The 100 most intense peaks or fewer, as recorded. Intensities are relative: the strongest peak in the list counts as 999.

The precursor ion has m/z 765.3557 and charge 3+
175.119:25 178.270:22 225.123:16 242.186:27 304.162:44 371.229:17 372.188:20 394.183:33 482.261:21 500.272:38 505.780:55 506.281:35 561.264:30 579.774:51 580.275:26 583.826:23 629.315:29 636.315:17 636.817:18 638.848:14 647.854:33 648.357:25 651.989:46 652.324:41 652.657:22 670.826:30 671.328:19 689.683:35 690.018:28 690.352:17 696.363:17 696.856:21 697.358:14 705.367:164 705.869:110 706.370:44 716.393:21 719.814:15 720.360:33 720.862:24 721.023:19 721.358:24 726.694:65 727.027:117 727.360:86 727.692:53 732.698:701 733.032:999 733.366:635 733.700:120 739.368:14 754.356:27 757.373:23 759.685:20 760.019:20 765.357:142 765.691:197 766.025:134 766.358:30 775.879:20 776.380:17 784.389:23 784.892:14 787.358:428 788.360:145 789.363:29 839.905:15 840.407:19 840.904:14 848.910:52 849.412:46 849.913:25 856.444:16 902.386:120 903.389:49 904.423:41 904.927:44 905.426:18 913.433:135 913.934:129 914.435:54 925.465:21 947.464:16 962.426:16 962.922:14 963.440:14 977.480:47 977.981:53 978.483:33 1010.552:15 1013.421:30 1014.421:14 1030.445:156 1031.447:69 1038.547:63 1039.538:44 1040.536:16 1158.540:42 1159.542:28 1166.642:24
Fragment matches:
m/z 175.119: y1+ +R
m/z 304.162: y2+ +E
m/z 561.264: y4+ +QE
m/z 787.358: y6+ +PE
m/z 394.183: y6++
m/z 902.386: y7+ +D
m/z 1030.445: y8+ +Q
m/z 1158.540: y9+ +K
m/z 579.774: y9++
m/z 636.315: y10++ +I
m/z 719.814: y11++ +S(ph)
m/z 962.426: y15++
m/z 371.229: b3+ +(ac)-SLK
m/z 500.272: b4+ +E
m/z 629.315: b5+ +E
m/z 757.373: b6+ +Q
m/z 856.444: b7+ +V
m/z 754.356: b12++
m/z 1013.421: y8-NH3+
m/z 670.826: y11-H3PO4++
m/z 720.360: y12-H3PO4++
m/z 784.389: y13-H3PO4++
m/z 848.910: y14-H3PO4++
m/z 913.433: y15-H3PO4++
m/z 977.480: y16-H3PO4++
m/z 225.123: b2-H2O+
m/z 482.261: b4-H2O+
m/z 925.465: b8-H3PO4+
m/z 1038.547: b9-H3PO4+
m/z 1166.642: b10-H3PO4+
m/z 583.826: b10-H3PO4++
m/z 647.854: b11-H3PO4++
m/z 705.367: b12-H3PO4++
m/z 732.698: p-H3PO4+++
m/z 759.685: p-NH3+++
m/z 765.357: p+++
m/z 242.186: internal LK
m/z 372.188: internal KQD
m/z 580.275: y9++ isotope
m/z 636.817: y10++ isotope
m/z 648.357: b11-H3PO4++ isotope
m/z 671.328: y11-H3PO4++ isotope
m/z 705.869: b12-H3PO4++ isotope
m/z 706.370: b12-H3PO4++ 2nd isotope
m/z 720.862: y12-H3PO4++ isotope
m/z 721.358: y12-H3PO4++ 2nd isotope
m/z 733.032: p-H3PO4+++ isotope
m/z 733.366: p-H3PO4+++ 2nd isotope
m/z 733.700: p-H3PO4+++ 3rd isotope
m/z 760.019: p-NH3+++ isotope
m/z 765.691: p+++ isotope
m/z 766.025: p+++ 2nd isotope
m/z 766.358: p+++ 3rd isotope
m/z 784.892: y13-H3PO4++ isotope
m/z 788.360: y6+ isotope
m/z 789.363: y6+ 2nd isotope
m/z 849.412: y14-H3PO4++ isotope
m/z 849.913: y14-H3PO4++ 2nd isotope
m/z 903.389: y7+ isotope
m/z 913.934: y15-H3PO4++ isotope
m/z 914.435: y15-H3PO4++ 2nd isotope
m/z 962.922: y15++ isotope
m/z 977.981: y16-H3PO4++ isotope
m/z 978.483: y16-H3PO4++ 2nd isotope
m/z 1014.421: y8-NH3+ isotope
m/z 1031.447: y8+ isotope
m/z 1039.538: b9-H3PO4+ isotope
m/z 1040.536: b9-H3PO4+ 2nd isotope
m/z 1159.542: y9+ isotope
ID: (ac)-SLKEEQVS(ph)IKQDPEQEER, 99%
Formula: C92H153N26O40P
Cleavages seen: 13 of 17
Order not fixed by the main ion series: S1-K3, P13-E14, Q15-E16

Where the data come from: Species listed for the study: Saccharomyces cerevisiae and Homo sapiens. Conditions of this sample: extract: phosphopeptides (Fe(III)-IMAC enrichment). The mass spectrometer used for acquisition was Orbitrap Fusion Lumos.